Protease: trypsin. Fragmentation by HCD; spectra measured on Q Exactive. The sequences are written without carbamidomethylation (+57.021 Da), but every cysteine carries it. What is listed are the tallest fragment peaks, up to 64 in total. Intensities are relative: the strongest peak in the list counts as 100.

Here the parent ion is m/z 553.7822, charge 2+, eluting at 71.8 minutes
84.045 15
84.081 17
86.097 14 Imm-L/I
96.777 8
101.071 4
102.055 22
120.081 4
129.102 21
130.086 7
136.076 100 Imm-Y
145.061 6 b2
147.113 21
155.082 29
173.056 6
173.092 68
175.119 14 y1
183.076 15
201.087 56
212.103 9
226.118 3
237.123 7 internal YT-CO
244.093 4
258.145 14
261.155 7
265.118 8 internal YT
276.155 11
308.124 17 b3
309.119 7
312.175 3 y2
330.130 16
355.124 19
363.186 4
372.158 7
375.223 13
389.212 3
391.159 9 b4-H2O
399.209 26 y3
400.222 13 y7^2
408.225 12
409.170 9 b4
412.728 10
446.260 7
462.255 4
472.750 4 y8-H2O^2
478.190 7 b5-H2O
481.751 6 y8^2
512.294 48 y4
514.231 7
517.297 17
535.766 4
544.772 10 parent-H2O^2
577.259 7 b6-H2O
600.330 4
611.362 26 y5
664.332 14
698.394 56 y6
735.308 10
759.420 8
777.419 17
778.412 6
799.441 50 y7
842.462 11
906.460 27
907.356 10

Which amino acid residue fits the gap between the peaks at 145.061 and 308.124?
Spacing 163.063 -> tyrosine (Y), residue mass 163.063.

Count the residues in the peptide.
Length: 10 residues.

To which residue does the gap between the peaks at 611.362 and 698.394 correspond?
The spacing of 87.032 matches serine (S), whose residue mass is 87.032.

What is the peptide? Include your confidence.
SGYTSVISHR
How sure: 0.99
Likely co-fragmented peptide: AEELM(ox)AAVEK/2 at m/z 553.77, with y1 (147.113) | b2 (201.087) | y2 (276.155) | b3 (330.130) | y3 (375.223) | y4 (446.260) | y5 (517.297) | y6 (664.332) | y7 (777.419) | y8 (906.460)